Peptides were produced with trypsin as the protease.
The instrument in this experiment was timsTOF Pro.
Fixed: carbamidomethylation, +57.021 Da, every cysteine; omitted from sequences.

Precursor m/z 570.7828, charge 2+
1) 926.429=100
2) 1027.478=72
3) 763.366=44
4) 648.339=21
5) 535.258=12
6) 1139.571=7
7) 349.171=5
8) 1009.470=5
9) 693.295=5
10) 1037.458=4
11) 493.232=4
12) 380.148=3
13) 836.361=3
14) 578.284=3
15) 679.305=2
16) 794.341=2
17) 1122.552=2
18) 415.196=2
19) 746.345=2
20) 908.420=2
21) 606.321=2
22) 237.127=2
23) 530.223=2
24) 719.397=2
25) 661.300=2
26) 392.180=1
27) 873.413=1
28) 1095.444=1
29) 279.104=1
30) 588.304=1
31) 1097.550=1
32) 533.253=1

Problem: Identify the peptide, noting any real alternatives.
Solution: ITYDLWDSK (99%)

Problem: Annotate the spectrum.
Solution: 349.171 y3+, 380.148 TYD internal, 493.232 b4+, 535.258 y4+, 588.304 b5-H2O+, 606.321 b5+, 648.339 y5+, 746.345 y6-NH3+, 763.366 y6+, 908.420 y7-H2O+, 926.429 y7+, 1009.470 y8-H2O+, 1027.478 y8+

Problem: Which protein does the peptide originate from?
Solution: EGF-like domain-containing protein (L915_06198, W2H422), residues 180 to 188 (not unique: other genes encoding it, 4).

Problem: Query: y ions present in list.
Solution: y3, y4, y5, y6, y7 and y8.

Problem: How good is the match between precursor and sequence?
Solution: The computed m/z is 570.7822; the error is therefore +1.0 ppm.

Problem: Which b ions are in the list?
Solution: b4 and b5.